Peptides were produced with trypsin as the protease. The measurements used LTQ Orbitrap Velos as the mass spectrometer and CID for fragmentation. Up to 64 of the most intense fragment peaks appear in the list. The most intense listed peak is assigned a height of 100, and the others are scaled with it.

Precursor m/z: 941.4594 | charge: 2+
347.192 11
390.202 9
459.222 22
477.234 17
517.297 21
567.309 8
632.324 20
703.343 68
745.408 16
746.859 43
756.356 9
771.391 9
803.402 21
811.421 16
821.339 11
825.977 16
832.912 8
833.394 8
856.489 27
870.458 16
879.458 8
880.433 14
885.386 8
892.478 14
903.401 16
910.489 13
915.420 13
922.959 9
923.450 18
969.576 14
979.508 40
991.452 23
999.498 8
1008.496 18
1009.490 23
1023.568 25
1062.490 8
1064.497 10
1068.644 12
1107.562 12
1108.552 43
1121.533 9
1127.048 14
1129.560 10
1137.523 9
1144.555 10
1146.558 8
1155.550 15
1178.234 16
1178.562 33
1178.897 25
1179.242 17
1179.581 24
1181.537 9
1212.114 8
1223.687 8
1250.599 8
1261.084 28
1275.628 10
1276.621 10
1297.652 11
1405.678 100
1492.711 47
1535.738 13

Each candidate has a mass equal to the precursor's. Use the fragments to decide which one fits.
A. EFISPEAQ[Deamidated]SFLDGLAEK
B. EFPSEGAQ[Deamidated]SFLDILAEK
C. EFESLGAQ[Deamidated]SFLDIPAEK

The answer is A.

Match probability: 99%
What each peak is:
y13	1405.678
y14	1492.711
y14^2	746.859
y10	1108.552
y9	979.508
y11	1179.581
b4-18	459.222
y5	517.297
y15^2	803.402
y6	632.324
b4	477.234
y7	745.408
b8	903.401
y8	892.478
b14	1535.738
y3	347.192
b7-18	756.356
b3	390.202
b11	1250.599
b8-18	885.386